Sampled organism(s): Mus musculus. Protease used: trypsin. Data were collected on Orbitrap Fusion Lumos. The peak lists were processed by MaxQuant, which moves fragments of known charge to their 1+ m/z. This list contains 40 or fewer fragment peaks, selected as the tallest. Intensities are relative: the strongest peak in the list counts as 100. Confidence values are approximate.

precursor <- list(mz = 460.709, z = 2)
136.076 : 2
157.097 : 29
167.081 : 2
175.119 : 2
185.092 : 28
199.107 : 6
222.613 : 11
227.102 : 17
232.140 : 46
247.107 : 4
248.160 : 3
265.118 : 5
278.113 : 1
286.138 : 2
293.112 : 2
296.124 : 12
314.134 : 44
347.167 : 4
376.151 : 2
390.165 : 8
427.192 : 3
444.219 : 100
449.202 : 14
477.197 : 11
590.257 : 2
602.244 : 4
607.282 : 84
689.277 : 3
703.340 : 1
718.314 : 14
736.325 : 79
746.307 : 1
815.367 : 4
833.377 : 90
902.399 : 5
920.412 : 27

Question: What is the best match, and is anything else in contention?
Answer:
1. SPEYPDGR [very high]

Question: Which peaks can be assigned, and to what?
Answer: y4 at 444.219, y7 at 833.377, y5 at 607.282, y6 at 736.325, y2 at 232.140, b3 at 314.134, a2 at 157.097, b2 at 185.092, p at 920.412, internal-PE at 227.102, a4 at 449.202, y6-H2O at 718.314, b3-H2O at 296.124, y4^2 at 222.613, b4 at 477.197, internal-PEY at 390.165, internal-PE-CO at 199.107, internal-EY-CO at 265.118, y3 at 347.167, internal-PEYPD at 602.244, y7-H2O at 815.367, b6 at 689.277, y4-NH3 at 427.192, internal-EY at 293.112, a3 at 286.138, y1 at 175.119, internal-YPD at 376.151, y5-NH3 at 590.257, b2-H2O at 167.081, Imm-Y at 136.076